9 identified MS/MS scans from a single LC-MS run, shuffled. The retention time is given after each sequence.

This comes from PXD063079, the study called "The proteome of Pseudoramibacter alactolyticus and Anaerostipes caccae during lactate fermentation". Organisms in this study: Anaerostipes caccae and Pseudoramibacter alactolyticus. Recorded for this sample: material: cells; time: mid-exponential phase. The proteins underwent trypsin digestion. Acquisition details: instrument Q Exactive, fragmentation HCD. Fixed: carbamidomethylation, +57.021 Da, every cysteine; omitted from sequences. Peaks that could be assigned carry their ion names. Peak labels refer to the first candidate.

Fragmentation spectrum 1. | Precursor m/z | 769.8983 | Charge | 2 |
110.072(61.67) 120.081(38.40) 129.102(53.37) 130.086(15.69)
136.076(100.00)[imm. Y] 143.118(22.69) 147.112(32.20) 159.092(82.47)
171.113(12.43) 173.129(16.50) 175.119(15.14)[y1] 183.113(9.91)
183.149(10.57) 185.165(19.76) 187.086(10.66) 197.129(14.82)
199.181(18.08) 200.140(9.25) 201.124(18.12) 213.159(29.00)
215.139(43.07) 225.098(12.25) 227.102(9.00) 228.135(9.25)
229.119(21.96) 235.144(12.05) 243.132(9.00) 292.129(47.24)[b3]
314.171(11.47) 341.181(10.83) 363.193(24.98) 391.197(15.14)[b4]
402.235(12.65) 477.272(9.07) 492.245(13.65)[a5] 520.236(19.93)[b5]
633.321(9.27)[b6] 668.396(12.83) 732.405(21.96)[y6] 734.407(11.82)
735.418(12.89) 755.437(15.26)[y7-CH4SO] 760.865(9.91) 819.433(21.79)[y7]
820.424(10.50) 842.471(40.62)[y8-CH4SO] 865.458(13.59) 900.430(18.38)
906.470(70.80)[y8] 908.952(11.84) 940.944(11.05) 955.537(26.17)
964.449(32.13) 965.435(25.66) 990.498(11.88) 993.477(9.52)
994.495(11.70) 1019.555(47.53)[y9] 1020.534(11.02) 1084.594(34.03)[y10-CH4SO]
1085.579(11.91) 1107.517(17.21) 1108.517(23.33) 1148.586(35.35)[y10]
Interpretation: AGYVEISSPIM(+15.99)LSR (99%)
tR = 40.8 min

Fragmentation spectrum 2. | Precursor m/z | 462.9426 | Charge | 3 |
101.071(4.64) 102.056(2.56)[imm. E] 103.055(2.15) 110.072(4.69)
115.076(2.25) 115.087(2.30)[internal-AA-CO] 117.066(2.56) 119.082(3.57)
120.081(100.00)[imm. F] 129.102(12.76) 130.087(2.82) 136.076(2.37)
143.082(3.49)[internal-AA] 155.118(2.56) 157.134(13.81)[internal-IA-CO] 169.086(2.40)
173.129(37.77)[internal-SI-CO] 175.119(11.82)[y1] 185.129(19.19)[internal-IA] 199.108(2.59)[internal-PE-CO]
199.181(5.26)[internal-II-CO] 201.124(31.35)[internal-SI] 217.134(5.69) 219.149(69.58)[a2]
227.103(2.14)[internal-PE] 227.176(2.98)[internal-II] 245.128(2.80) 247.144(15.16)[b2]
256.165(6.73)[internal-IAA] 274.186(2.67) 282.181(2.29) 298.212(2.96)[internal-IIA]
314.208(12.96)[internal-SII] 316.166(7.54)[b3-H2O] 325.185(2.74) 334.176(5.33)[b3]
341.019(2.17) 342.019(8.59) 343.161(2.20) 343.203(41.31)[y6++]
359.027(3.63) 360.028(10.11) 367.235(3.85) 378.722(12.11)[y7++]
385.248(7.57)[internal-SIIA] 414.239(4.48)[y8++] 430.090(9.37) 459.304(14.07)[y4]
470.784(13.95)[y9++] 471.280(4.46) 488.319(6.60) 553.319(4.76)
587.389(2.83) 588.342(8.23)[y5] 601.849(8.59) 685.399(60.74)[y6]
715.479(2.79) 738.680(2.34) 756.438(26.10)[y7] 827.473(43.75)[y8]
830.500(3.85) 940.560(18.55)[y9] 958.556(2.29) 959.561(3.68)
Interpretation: FVSIIAAPEGVKR (99%)
tR = 31.7 min

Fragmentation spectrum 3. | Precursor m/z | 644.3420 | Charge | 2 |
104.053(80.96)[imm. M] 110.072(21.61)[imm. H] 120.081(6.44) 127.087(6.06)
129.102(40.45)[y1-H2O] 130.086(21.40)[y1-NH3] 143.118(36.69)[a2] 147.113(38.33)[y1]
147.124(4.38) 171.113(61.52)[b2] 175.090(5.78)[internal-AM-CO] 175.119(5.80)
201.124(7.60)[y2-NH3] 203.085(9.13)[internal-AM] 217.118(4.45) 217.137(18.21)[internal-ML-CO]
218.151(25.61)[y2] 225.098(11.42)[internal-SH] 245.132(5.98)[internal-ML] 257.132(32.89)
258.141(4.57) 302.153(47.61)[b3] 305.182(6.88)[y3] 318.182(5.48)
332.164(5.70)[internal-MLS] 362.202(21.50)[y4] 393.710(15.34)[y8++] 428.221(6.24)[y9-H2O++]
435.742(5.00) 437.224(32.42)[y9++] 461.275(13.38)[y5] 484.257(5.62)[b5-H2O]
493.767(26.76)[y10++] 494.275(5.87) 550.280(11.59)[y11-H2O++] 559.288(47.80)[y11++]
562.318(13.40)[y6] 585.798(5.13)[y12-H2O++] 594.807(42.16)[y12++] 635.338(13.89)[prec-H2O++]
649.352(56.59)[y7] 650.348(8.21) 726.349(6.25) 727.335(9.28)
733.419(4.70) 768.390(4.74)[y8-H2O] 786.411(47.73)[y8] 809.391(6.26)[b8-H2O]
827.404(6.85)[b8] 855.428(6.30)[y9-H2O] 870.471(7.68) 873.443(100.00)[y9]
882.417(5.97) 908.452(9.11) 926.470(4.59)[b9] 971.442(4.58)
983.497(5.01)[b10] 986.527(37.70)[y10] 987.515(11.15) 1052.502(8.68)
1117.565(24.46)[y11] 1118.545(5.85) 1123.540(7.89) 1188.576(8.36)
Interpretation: VAMLSHSTVGSAK (99%)
tR = 17.8 min

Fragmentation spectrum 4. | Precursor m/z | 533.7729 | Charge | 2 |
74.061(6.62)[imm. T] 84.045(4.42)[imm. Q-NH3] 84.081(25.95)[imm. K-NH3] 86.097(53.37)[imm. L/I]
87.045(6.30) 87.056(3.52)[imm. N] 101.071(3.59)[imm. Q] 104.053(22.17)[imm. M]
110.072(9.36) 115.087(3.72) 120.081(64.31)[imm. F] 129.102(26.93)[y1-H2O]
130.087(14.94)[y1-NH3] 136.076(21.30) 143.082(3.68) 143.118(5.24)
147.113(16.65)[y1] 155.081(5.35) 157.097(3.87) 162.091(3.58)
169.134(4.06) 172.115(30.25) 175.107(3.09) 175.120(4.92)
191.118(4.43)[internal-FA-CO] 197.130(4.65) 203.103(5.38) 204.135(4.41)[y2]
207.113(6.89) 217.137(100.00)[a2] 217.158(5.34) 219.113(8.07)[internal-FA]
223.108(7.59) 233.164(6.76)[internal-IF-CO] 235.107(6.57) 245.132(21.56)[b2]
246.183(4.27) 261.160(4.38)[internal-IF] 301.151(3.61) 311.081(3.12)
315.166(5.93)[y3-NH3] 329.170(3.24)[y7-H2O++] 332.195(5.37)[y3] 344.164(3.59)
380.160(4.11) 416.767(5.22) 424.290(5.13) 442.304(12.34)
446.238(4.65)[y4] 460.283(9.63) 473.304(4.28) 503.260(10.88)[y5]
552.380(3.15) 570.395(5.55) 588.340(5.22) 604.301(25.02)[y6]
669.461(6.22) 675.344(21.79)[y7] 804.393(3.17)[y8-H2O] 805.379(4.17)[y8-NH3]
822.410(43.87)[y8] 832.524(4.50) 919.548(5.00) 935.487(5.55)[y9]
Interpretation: MIFATGNQGK (99%)
tR = 21.4 min

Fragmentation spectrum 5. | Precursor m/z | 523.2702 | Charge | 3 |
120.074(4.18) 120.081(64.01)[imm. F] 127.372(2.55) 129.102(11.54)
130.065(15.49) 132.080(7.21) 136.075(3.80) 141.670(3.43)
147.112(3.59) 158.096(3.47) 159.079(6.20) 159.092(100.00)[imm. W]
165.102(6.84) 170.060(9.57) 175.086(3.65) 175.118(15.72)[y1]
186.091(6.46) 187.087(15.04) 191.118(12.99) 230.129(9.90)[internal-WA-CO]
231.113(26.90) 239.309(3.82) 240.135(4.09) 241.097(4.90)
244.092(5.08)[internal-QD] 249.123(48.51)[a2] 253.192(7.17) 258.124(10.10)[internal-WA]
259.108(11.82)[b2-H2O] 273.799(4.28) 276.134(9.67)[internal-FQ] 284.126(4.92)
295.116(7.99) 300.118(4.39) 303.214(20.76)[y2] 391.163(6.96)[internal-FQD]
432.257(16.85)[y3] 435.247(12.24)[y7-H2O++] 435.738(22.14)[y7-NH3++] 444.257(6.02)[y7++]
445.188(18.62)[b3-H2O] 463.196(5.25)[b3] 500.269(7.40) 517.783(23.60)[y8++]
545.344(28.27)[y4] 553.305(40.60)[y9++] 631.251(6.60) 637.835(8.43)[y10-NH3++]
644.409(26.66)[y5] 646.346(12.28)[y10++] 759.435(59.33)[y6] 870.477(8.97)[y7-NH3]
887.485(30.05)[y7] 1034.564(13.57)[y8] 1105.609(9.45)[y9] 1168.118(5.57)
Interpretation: EFWAFQDVLEKR (99%)
tR = 51.3 min

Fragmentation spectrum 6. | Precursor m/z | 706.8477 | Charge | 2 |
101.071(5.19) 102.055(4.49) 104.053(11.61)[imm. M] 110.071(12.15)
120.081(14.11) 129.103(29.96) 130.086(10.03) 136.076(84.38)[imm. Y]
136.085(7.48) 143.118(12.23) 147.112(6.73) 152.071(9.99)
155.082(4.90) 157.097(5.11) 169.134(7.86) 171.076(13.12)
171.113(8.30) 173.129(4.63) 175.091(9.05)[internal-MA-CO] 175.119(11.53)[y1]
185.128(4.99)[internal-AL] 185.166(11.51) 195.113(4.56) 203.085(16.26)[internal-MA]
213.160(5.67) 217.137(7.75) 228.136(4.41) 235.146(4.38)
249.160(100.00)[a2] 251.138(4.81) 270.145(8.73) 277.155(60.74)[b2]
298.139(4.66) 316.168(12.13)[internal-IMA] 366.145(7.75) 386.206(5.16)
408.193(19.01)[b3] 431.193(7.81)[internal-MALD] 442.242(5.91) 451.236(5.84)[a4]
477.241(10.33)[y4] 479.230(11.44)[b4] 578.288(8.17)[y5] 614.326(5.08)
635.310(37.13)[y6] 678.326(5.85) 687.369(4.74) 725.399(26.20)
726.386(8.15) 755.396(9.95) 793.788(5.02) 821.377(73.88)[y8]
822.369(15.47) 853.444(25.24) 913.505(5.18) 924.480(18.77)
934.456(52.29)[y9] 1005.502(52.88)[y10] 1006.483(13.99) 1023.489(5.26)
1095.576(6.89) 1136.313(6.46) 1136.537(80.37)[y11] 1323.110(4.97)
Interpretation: YIMALDAGTTSNR (99%)
tR = 29.3 min

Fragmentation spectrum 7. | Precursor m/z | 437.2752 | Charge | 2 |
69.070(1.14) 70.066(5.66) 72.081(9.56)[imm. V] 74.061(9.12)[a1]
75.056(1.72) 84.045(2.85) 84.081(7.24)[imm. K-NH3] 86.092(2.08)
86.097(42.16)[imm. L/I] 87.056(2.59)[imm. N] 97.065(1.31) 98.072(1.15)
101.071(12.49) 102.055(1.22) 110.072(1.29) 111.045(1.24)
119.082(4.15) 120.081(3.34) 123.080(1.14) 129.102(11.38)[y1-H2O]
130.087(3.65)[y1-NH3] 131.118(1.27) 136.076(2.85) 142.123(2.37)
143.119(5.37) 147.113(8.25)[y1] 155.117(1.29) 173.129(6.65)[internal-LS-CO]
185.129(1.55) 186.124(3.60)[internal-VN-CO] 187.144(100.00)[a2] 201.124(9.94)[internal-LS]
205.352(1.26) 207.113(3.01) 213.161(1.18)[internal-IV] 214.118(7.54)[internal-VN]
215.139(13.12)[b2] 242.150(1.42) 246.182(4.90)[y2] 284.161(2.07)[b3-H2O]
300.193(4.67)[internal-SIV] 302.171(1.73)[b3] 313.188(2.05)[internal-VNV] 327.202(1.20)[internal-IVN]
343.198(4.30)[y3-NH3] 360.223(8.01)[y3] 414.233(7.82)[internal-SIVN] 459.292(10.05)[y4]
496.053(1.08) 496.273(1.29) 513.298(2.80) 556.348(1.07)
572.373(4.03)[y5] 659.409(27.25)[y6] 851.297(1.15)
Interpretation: TLSIVNVK (99%)
tR = 26.2 min

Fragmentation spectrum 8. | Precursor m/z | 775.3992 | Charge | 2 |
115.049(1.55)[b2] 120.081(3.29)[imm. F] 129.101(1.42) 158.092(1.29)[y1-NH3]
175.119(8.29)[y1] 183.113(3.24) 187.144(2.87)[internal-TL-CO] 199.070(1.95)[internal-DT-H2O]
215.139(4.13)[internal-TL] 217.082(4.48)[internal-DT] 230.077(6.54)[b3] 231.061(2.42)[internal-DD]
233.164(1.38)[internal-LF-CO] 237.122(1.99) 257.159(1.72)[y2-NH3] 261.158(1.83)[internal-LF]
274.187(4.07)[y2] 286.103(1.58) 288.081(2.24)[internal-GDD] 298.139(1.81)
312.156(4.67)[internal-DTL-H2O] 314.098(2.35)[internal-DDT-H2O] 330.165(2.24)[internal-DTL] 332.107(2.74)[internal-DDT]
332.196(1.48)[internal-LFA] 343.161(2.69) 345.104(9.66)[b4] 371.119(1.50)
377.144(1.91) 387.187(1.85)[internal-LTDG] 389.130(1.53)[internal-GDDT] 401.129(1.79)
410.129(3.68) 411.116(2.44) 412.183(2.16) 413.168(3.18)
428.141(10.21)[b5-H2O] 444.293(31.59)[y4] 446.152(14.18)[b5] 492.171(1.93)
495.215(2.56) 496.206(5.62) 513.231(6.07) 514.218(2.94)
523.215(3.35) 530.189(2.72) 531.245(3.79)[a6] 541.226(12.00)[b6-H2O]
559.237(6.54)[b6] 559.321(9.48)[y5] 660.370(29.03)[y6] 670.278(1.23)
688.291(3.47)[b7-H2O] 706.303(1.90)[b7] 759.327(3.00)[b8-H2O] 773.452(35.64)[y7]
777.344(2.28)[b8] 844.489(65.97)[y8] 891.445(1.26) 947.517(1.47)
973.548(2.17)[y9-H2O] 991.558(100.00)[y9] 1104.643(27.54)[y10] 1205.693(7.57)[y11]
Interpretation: GGDDTLFALTDGIVR (99%)
tR = 56.2 min

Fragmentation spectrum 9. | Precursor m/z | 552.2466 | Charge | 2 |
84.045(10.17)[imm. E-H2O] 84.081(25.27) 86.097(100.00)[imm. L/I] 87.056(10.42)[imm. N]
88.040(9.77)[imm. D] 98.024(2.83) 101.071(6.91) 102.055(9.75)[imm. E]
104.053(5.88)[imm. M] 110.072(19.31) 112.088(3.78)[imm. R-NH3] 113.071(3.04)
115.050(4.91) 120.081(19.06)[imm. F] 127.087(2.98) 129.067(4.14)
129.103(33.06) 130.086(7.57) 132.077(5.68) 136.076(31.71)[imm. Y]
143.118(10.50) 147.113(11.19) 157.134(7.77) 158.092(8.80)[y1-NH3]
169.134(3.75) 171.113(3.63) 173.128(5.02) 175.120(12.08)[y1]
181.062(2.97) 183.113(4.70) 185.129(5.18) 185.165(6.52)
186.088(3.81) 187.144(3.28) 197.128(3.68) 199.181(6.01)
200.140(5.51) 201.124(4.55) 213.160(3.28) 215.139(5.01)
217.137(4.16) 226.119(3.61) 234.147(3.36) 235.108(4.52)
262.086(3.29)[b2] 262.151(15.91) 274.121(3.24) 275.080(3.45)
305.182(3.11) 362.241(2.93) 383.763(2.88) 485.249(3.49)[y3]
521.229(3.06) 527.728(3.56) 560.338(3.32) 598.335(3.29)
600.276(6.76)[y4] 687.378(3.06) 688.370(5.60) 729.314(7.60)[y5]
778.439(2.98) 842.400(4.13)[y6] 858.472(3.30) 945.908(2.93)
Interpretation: M(+15.99)NLEDFYR (99%)
tR = 29.8 min